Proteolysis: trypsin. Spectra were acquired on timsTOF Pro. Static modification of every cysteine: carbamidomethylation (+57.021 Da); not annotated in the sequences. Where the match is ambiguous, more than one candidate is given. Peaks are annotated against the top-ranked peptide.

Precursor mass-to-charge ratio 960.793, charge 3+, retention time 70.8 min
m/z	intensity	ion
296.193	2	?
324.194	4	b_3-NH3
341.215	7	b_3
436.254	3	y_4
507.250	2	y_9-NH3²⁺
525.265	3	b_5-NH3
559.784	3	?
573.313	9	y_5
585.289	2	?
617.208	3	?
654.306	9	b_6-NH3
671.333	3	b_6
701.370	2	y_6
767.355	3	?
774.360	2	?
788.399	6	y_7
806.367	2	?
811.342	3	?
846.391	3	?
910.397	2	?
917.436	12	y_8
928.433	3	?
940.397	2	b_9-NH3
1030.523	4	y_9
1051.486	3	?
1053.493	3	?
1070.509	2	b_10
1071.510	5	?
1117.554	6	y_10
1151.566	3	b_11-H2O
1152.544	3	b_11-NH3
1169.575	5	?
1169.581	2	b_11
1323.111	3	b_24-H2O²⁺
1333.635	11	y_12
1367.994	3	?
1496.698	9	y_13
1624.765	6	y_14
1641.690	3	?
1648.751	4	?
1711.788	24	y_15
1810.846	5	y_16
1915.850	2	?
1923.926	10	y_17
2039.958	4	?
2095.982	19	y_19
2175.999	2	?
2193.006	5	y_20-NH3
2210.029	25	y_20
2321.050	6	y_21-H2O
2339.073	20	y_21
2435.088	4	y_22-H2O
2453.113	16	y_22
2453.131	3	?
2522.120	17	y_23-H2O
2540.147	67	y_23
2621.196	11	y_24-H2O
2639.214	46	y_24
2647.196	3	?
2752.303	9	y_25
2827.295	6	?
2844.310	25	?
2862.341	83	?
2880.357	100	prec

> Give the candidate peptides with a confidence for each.
QLVSNENGDLVSQYTDSLESQHAFAK (0.99)

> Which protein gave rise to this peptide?
Fibrinogen beta chain (LOC110531328, A0A8C7QGH4, Oncorhynchus mykiss), residues 156 to 181; it is shared, with other genes numbering 2.